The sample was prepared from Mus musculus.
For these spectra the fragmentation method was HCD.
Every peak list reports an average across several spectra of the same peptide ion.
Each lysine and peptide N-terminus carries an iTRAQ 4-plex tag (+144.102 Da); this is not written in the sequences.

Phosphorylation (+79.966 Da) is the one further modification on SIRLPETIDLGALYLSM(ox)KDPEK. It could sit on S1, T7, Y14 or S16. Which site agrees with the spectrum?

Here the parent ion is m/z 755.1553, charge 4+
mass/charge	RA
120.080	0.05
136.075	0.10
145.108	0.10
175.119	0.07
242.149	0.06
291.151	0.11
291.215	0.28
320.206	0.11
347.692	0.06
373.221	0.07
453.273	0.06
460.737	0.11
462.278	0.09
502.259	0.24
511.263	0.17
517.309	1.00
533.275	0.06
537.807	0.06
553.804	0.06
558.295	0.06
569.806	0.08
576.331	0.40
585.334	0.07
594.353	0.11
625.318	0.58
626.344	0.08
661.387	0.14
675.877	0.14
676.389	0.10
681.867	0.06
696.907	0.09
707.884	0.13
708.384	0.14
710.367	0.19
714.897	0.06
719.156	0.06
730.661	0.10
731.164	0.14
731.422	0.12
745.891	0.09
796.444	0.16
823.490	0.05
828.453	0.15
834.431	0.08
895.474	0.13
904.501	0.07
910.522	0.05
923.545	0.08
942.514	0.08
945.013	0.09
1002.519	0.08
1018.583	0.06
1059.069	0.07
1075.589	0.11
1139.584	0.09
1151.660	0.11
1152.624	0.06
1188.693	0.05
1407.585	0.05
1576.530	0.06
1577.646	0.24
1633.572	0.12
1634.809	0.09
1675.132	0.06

Placement on S1 fits b3(2+) at 291.151, b4(2+) at 347.692 and b6(2+) at 460.737; placement on T7 does not. It is S1, and not Y14, that fits b7(2+) at 511.263, b9(2+) at 625.318 and b11(2+) at 710.367. The ion evidence from b7(2+) at 511.263, b9(2+) at 625.318 and b11(2+) at 710.367 matches a modified S1 and not a modification on S16. So it is S1: S(ph)IRLPETIDLGALYLSM(ox)KDPEK.

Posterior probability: 95%
Assignments:
immonium Y	136.075
intact tag	145.108
LGA internal	242.149
b3(2+)	291.151
y1	291.215
b4(2+)	347.692
b6(2+)	460.737
b7-H3PO4(2+)	462.278
b7-H2O(2+)	502.259
b7(2+)	511.263
y3	517.309
y7-CH4SO(2+)	537.807
y7(2+)	569.806
b9-H3PO4(2+)	576.331
y8-CH4SO(2+)	594.353
b9(2+)	625.318
y8(2+)	626.344
b11-H3PO4(2+)	661.387
y9-CH4SO(2+)	675.877
y9-CH4SO(2+)+i	676.389
b10(2+)	681.867
b12-H3PO4(2+)	696.907
y9(2+)	707.884
y9(2+)+i	708.384
b11(2+)	710.367
precursor-H3PO4(4+)	730.661
b12(2+)	745.891
y12-CH4SO(2+)	796.444
y12(2+)	828.453
b19(3+)	834.431
b7-H3PO4	923.545
y14(2+)	942.514
b9-H3PO4	1151.660